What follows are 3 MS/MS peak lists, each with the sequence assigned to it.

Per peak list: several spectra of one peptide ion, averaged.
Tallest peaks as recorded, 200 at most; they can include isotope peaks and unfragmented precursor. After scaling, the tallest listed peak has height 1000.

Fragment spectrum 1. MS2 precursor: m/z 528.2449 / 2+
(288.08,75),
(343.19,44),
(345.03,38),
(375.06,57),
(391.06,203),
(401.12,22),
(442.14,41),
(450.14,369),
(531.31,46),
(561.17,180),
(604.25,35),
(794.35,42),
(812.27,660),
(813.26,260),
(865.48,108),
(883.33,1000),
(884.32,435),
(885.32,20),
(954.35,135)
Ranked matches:
- TAASFQDMGK - strong, 90%
Cleavages seen: 4 of 9
Interpreted peaks: 450.14 (y4), 812.27 (y7 +SFQ), 883.33 (y8 +A), 442.14 (y8++), 954.35 (y9 +A), 561.17 (y5-NH3), 794.35 (y7-H2O), 865.48 (y8-H2O), 813.26 (y7 isotope), 884.32 (y8 isotope)

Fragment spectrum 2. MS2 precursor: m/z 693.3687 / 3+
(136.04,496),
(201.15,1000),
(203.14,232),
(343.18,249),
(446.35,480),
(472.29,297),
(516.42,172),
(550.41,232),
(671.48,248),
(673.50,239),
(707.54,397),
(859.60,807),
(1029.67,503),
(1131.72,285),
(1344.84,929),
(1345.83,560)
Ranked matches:
- SLGNSFQVDTVAYHLSVLK - strong, 90%
Cleavages seen: 5 of 18
Interpreted peaks: 446.35 (y4), 859.60 (y7 +YHL), 1029.67 (y9 +VA), 1344.84 (y12 +VDT), 201.15 (b2 +SL), 516.42 (b10-H2O++), 136.04 (immonium Y), 1345.83 (y12 isotope)

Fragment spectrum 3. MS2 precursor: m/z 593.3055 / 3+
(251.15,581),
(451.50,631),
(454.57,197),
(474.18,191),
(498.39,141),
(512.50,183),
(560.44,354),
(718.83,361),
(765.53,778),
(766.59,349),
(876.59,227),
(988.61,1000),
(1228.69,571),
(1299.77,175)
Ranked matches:
- VELHAPDNHGWVLYK - strong, 90%
Cleavages seen: 6 of 14
Interpreted peaks: 765.53 (y6), 1228.69 (y10), 1299.77 (y11 +A), 718.83 (y12++ +H), 560.44 (y14+++ +EL), 876.59 (b8), 498.39 (b9-H2O++), 451.50 (y7++ or a4), 766.59 (y6 isotope)

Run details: Derived from Zea mays. Precursors were fragmented using HCD. Low-resolution MS/MS; allow 0.5 m/z on fragment masses.